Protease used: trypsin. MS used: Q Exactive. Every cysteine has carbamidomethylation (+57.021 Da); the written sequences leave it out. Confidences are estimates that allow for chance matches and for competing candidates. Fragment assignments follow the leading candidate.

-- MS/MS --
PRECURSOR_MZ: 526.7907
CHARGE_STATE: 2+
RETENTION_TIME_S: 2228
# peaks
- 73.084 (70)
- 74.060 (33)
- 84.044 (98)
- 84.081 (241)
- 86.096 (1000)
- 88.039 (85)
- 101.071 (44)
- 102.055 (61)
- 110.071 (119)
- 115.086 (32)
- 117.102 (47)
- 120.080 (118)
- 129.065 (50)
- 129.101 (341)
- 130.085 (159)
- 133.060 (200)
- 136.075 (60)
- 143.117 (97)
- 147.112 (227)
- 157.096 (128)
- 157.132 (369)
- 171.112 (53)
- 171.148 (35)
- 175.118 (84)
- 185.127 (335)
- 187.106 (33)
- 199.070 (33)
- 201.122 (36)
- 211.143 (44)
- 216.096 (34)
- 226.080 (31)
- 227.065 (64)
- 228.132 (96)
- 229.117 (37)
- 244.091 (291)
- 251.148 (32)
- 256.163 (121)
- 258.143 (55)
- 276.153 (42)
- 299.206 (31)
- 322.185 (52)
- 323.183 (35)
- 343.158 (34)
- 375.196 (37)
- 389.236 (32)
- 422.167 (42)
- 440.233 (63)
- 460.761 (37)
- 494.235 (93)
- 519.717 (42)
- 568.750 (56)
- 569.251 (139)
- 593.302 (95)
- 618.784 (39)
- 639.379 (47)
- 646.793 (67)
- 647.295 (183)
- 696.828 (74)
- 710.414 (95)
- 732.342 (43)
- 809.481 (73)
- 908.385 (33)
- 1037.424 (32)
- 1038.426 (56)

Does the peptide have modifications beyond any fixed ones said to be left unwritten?
No modifications to list.

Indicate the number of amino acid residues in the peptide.
Residues: 9.

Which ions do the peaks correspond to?
y1 = 147.112, y2 = 276.153, y3 = 389.236, y5 = 639.379, y6 = 710.414, y7 = 809.481, b2 = 244.091, b3 = 343.158, y1-H2O = 129.101, y1-NH3 = 130.085, y2-H2O = 258.143, y8-NH3^2+ = 460.761, b2-H2O = 226.080, b2-NH3 = 227.065, a1 = 88.039, a2 = 216.096, int. AHL = 322.185, Imm-E-H2O = 84.044, Imm-K-NH3 = 84.081, Imm-L/I = 86.096, Imm-Q = 101.071, Imm-E = 102.055, Imm-H = 110.071

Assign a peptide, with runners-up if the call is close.
DQVAHLIEK (99%)

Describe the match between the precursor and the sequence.
Taking 526.7904 as the calculated m/z, the error equals +0.6 ppm.

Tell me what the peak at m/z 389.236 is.
m/z 389.236: y3, the last 3 residues (IEK), charge 1+.